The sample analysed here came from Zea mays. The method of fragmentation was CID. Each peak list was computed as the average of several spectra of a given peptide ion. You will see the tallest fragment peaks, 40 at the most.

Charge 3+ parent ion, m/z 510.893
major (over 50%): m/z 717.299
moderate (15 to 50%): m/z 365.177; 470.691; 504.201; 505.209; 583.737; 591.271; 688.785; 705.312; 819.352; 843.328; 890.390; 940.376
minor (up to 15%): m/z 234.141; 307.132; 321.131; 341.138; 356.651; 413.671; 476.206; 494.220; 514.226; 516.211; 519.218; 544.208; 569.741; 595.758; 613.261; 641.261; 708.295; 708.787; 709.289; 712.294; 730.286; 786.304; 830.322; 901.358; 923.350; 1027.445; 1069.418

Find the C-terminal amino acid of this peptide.
That is lysine (K).

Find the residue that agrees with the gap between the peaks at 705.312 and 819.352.
The gap comes to 114.040. The residue that fits is asparagine (N), residue mass 114.043.

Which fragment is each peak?
234.141  y2
321.131  b6++
341.138  b4
356.651  b7++
365.177  y3
413.671  b8++
470.691  b9++
476.206  y4-H2O
494.220  y4
504.201  b5
505.209  parent-NH3+++
514.226  y9++
519.218  b10++
583.737  b11++
591.271  y5
595.758  y10++
613.261  a6
641.261  b6
688.785  y12++
705.312  y6
708.295  y13-H2O++
708.787  y13-NH3++
709.289  y13-NH3++ isotope
712.294  b7
717.299  y13++
819.352  y7
890.390  y8
923.350  b9-NH3
940.376  b9
1027.445  y9

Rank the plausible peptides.
PGGEYHANNPEMSK, 0.99

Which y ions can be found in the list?
y2, y3, y4, y5, y6, y7, y8, y9, y10, y12 and y13.

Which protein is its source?
Ferredoxin-dependent glutamate synthase, chloroplastic (GLSF, P23225), residues 893 to 906.

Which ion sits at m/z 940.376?
m/z 940.376 = b9; the first 9 residues (PGGEYHANN), charge 1+.

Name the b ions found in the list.
b4, b5, b6, b7, b8, b9, b10 and b11.